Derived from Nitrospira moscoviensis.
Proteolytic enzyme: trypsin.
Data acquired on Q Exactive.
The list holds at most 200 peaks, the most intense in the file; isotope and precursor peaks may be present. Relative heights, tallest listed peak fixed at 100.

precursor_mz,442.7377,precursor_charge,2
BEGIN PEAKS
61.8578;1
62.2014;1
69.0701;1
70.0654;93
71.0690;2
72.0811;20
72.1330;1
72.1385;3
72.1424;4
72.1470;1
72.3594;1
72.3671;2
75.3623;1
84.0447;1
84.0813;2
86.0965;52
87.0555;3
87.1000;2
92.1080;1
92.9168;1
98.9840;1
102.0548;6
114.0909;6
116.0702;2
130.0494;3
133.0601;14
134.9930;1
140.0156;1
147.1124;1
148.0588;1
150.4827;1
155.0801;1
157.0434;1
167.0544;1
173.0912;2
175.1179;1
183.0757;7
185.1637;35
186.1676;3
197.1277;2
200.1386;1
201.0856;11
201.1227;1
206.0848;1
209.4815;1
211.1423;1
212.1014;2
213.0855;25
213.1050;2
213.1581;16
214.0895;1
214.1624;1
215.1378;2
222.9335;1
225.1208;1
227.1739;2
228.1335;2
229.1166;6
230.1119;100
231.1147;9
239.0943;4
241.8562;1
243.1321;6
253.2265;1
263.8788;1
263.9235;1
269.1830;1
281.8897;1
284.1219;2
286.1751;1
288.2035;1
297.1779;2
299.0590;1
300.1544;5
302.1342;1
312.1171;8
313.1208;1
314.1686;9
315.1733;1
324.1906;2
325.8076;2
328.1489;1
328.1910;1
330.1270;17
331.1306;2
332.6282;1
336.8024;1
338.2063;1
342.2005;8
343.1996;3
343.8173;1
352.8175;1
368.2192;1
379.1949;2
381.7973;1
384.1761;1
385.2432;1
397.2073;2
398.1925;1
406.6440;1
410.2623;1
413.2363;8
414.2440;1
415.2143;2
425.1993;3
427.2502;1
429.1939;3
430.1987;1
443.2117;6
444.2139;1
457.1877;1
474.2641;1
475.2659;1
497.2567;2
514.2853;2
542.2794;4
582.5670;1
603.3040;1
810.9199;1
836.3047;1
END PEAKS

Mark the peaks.
70.07 imm(P), 71.07 imm(P) M+1, 72.08 imm(V), 84.04 imm(E-H2O), 86.10 imm(L/I), 87.06 imm(N), 87.10 imm(L/I) M+1, 102.05 imm(E), 133.06 y1, 173.09 internal EA-CO, 183.08 internal EA-H2O, 185.16 a2, 186.17 a2 M+1, 201.09 internal EA, 201.12 internal VE-CO, 211.14 internal IP, 212.10 y2-H2O, 213.09 y2-NH3, 213.16 b2, 214.09 y2-NH3 M+1, 214.16 b2 M+1, 215.14 internal EI-CO, 225.12 internal EI-H2O, 229.12 internal VE, 230.11 y2, 231.11 y2 M+1, 243.13 internal EI, 300.15 internal VEA, 312.12 internal EAE-H2O, 313.12 internal EAE-H2O M+1, 314.17 internal AEI, 315.17 internal AEI M+1, 324.19 b3-H2O, 330.13 internal EAE, 331.13 internal EAE M+1, 342.20 b3, 343.20 y3, 385.24 a4, 413.24 b4, 414.24 b4 M+1, 429.19 internal VEAE, 430.20 internal VEAE M+1, 443.21 internal EAEI, 444.21 internal EAEI M+1, 514.29 a5, 542.28 b5

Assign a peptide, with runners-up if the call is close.
* LVEAEIPN - very strong

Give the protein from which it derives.
Activator of Hsp90 ATPase 1 family protein (NITMOv2_1380, A0A0K2GB41), residues 141 to 148.

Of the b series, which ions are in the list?
b2, b3, b4 and b5.